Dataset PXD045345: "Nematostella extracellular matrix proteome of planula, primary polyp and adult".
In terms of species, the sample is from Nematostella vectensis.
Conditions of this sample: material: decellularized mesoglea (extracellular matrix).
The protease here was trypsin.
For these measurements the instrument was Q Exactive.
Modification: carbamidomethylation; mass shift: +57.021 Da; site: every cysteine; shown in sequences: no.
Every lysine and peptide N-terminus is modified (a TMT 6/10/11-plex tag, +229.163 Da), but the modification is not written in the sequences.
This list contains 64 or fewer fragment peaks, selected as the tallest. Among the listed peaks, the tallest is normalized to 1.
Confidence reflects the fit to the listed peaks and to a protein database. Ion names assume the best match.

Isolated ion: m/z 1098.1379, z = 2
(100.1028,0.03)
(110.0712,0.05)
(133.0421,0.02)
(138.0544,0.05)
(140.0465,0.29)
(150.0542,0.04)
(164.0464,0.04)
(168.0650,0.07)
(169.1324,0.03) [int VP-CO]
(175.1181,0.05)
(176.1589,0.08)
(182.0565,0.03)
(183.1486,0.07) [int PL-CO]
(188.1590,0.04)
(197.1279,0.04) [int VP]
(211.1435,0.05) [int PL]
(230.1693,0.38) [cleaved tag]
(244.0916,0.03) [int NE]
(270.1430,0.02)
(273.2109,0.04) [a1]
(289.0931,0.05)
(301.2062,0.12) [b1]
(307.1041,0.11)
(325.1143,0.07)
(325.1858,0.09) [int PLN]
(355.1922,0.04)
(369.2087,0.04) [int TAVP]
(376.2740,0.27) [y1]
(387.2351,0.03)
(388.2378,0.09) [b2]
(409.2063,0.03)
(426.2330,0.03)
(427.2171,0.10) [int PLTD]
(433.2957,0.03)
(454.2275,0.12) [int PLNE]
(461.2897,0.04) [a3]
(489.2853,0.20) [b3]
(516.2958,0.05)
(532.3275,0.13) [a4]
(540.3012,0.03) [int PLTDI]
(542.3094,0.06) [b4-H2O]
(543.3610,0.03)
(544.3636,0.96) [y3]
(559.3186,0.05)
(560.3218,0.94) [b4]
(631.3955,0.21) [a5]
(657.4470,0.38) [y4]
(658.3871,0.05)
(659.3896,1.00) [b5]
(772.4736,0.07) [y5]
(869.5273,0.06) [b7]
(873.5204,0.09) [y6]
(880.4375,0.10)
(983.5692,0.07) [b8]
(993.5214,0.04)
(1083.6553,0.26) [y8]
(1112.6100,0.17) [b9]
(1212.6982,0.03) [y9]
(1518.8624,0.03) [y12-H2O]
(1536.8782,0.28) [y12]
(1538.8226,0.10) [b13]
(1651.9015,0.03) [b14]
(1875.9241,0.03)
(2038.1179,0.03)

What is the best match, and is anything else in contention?
ASTAVPLNEPLTDIPAK
ID confidence: high, 99%
Alternatives: none

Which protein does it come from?
Uncharacterized protein (NEMVEDRAFT_v1g243534, A7S8C3), residues 27 to 43.

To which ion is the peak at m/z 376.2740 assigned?
m/z 376.2740 corresponds to y1, i.e. the last residue (K), charge 1+.